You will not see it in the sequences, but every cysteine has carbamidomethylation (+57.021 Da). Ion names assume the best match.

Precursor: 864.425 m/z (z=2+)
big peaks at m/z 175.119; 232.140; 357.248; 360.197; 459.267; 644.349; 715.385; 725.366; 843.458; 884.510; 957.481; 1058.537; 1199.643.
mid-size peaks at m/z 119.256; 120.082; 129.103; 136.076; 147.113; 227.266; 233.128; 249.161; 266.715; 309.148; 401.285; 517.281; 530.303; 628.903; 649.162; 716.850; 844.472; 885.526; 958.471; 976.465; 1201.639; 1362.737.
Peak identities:
y1 175.119
y2 232.140
y3 360.197
y4 459.267
y5 530.303
y6 644.349
y7 715.385
y8 843.458
y9 957.481
Possible peptides: {"VNSAGIDNNQANAVQGR": "99%"}
Mods: none | Intensity explained: 47% | Bond coverage: 9 of 16 | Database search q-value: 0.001 | Source protein: Outer membrane protein (BB406_06475, A0AAE5U887) | Protein positions: 288-304 | Taxon: Helicobacter pylori | Residues the ladder does not order: V1-N8

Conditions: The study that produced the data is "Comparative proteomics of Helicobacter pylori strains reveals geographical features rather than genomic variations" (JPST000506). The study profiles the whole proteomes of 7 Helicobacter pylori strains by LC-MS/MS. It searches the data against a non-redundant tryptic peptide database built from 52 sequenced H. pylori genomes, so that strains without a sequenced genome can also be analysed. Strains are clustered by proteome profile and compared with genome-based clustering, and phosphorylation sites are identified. Experimental condition: organism: Helicobacter pylori. Cleavage enzyme: trypsin.